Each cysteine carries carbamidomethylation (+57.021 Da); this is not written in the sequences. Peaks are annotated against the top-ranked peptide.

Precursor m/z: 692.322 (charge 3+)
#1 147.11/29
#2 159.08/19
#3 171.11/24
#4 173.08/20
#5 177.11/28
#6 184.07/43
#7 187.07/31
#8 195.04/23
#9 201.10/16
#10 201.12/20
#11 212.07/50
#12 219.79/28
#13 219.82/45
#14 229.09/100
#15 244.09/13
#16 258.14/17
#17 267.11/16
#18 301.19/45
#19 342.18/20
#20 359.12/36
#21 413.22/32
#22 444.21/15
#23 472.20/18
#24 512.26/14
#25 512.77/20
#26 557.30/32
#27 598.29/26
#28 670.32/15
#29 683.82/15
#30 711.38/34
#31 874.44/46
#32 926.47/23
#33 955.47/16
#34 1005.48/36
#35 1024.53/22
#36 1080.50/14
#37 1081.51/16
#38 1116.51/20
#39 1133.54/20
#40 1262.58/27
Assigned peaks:
- 147.11: y1 +K
- 413.22: y3 +HE
- 598.29: y5 +NA
- 711.38: y6 +L
- 874.44: y7 +Y
- 1005.48: y8 +M
- 1133.54: y9 +Q
- 1262.58: y10 +E
- 229.09: b2 +NN
- 342.18: b3 +I
- 258.14: y2-H2O
- 1116.51: y9-NH3
- 212.07: b2-NH3
- 201.10: a2
- 159.08: AD-CO internal
- 171.11: IG internal
- 187.07: AD internal
- 244.09: GAD internal
- 267.11: HE internal
- 359.12: GADD internal
Plausible peptides:
  NNIGADDIEQMYLNAHEK | 99%
Mods: none
Molecular formula: C87H135N25O32S
Monoisotopic mass: 2073.9426 Da
Bond coverage: 10 of 17
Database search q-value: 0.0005
Species: Plasmodium falciparum
Precursor neutral mass: 2073.944 Da
Residues the ladder does not order: G4-I8, N14-A15, H16-E17

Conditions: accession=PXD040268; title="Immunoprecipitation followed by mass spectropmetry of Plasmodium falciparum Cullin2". The sample originates from Plasmodium falciparum 3D7. Conditions of this sample: material: asexual blood-stage parasites (saponin-isolated); genotype: PfCullin-2-cDDHA knock-in (HA-tagged); treatment: bait PfCullin-2-HA; extract: anti-HA immunoprecipitate. Protease used: trypsin. For these measurements the instrument was Q Exactive HF and fragmentation was done by HCD.